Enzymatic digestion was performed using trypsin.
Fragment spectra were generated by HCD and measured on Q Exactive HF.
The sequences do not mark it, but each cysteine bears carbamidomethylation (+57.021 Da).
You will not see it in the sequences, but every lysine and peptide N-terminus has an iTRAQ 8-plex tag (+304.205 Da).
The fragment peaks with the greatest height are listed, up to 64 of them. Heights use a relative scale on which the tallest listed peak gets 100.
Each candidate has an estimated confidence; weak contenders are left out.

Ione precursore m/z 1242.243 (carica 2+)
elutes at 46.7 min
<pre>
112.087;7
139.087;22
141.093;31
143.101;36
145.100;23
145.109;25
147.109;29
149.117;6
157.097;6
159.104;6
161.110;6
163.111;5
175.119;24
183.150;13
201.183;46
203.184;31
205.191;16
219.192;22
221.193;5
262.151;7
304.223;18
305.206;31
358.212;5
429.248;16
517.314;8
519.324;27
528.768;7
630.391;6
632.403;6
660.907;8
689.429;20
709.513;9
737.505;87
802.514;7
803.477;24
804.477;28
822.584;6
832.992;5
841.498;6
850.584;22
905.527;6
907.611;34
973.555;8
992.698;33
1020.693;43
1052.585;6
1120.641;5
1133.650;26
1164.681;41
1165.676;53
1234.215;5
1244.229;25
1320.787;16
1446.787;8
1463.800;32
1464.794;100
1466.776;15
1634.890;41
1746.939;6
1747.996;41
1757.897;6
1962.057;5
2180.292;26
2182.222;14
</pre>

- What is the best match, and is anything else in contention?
  1) KLGIPSDLFTPIFAISR 99%

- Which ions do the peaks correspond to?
  112.087 [immonium R-NH3] | 175.119 [y1+] | 262.151 [y2+] | 358.212 [y3-NH3+] | 429.248 [y4-NH3+] | 709.513 [a1+] | 737.505 [b1+] | 803.477 [y7+] | 850.584 [b2+] | 907.611 [b3+] | 1020.693 [b4+] | 1164.681 [y10+] | 1165.676 [y10+ 13C] | 1446.787 [y13-NH3+] | 1463.800 [y13+]

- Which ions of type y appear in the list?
  y1, y2, y7, y10 and y13.

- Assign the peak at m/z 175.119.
  The ion y1+ gives the peak at m/z 175.119; it corresponds to the last residue (R), charge 1+.